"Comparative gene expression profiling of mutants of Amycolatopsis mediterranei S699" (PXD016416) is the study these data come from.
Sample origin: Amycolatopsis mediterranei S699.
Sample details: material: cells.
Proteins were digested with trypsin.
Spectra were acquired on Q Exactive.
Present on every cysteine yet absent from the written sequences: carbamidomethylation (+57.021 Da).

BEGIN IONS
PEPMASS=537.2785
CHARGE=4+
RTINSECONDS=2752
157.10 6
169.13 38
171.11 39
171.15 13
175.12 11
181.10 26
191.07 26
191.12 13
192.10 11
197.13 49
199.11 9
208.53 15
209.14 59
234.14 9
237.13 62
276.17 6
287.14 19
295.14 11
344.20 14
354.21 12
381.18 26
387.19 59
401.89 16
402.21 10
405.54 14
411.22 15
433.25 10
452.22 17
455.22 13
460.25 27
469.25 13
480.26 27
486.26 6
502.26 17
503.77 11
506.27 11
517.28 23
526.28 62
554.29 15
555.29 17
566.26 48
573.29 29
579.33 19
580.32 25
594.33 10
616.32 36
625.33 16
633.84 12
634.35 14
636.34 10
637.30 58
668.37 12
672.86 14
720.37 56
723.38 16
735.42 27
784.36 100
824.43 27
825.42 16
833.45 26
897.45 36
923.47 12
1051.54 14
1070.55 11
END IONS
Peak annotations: 234.14 is y2; 452.22 is y4; 566.26 is y5; 637.30 is y6; 784.36 is y7; 897.45 is y8; 381.18 is b3; 480.26 is b4; 579.33 is b5; 636.34 is b6; 735.42 is b7; 469.25 is b9++; 1051.54 is b10; 526.28 is b10++; 625.33 is b12++; 502.26 is y5-CH4SO; 573.29 is y6-CH4SO; 720.37 is y7-CH4SO; 833.45 is y8-CH4SO; 825.42 is y16-NH3++; 460.25 is b9-H2O++; 517.28 is b10-H2O++; 616.32 is b12-H2O++; 672.86 is b13-H2O++
Peptide candidates:
1) DKHVVGVTTNPTIFANAM[+15.9949]SK, high
Modifications: oxidation on M18 | Formula: C93H152N26O30S | Theoretical neutral mass: 2145.0888 Da | Error: -1.8 ppm | Share of listed intensity explained: 48% | Measured neutral mass: 2145.085 Da